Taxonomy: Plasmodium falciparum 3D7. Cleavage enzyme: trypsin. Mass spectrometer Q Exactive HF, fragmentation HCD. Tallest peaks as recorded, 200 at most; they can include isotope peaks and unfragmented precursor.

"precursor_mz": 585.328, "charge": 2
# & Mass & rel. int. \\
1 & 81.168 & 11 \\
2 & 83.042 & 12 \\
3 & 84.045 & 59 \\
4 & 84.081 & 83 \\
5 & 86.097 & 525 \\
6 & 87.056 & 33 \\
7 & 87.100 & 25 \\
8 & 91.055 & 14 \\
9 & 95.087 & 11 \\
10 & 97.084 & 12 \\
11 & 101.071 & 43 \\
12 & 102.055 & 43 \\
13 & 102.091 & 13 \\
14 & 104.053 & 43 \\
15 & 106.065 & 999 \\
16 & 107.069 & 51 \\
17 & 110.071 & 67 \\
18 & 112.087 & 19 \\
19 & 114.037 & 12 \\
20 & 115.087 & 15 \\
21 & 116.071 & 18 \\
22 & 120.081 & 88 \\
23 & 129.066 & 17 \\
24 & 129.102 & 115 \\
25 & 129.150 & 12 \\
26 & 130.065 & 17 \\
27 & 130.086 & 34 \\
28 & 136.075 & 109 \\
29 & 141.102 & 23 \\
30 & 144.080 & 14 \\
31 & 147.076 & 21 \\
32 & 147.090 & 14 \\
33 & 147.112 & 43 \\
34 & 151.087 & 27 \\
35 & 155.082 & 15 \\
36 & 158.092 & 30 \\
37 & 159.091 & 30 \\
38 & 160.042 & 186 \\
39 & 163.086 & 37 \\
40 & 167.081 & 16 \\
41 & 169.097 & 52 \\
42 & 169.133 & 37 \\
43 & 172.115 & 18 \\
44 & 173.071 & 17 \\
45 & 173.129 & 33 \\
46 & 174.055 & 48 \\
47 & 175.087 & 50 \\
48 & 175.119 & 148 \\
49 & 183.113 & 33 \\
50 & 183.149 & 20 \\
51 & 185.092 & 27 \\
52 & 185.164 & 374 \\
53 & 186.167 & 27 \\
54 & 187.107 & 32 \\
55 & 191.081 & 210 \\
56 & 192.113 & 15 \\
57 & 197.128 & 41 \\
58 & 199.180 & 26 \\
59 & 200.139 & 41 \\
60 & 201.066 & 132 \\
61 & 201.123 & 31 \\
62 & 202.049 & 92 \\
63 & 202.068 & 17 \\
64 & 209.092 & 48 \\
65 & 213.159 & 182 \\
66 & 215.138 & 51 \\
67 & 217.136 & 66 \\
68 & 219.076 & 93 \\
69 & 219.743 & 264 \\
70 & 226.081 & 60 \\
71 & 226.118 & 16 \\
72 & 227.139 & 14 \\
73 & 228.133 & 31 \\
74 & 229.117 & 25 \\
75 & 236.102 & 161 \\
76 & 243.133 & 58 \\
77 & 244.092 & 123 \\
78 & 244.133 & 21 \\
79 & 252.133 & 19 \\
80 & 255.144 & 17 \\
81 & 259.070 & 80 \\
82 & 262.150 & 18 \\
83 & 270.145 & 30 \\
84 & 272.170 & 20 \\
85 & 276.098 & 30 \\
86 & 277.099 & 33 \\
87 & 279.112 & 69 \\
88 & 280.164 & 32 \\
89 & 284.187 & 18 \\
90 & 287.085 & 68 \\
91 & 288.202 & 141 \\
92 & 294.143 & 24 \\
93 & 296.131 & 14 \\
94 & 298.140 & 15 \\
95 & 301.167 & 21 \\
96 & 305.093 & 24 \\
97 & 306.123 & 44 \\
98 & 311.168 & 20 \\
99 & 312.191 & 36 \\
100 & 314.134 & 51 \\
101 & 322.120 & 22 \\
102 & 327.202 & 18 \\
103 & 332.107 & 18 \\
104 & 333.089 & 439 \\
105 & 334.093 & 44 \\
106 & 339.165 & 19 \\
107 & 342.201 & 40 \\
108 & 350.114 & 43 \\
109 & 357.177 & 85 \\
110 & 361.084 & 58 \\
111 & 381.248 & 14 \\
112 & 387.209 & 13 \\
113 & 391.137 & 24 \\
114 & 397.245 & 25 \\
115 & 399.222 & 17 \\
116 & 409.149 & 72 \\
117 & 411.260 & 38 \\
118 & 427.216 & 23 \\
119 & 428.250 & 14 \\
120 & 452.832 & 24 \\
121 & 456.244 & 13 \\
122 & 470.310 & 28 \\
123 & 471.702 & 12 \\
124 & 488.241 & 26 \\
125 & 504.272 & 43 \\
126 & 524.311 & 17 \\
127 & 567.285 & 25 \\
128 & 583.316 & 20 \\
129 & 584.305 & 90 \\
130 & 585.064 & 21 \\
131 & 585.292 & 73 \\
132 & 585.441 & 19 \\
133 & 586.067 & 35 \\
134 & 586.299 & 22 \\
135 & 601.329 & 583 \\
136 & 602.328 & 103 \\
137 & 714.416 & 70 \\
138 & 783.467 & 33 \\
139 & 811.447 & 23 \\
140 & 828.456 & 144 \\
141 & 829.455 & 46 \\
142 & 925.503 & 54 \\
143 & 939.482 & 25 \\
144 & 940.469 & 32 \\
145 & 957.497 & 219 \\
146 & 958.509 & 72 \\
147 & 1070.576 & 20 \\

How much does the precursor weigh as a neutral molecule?
A neutral mass of 1168.641 Da follows from (m/z − 1.00728) × 2.

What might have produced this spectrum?
VLENIPSELR (99%)

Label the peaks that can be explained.
y1 +R 175.119, y2 +L 288.202, y4 +SE 504.272, y5 +P 601.329, y5++ 301.167, y6 +I 714.416, y7 +N 828.456, y8 +E 957.497, y9 +L 1070.576, b2 +VL 213.159, b3 +E 342.201, b4 +N 456.244, y1-NH3 158.092, y5-H2O 583.316, y8-H2O 939.482, y8-NH3 940.469, a2 185.164, a4 428.250, internal-PSE 314.134, internal-LEN-H2O 339.165, internal-LEN 357.177, internal-IPSE 427.216, Imm-E-H2O 84.045, Imm-L/I 86.097, Imm-N 87.056, Imm-E 102.055, Imm-R-NH3 112.087, Imm-L/I isotope 87.100, a2 isotope 186.167, y5 isotope 602.328, y7 isotope 829.455, y8 isotope 958.509

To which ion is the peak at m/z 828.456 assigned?
The m/z 828.456 peak is y7, meaning the last 7 residues (NIPSELR), charge 1+.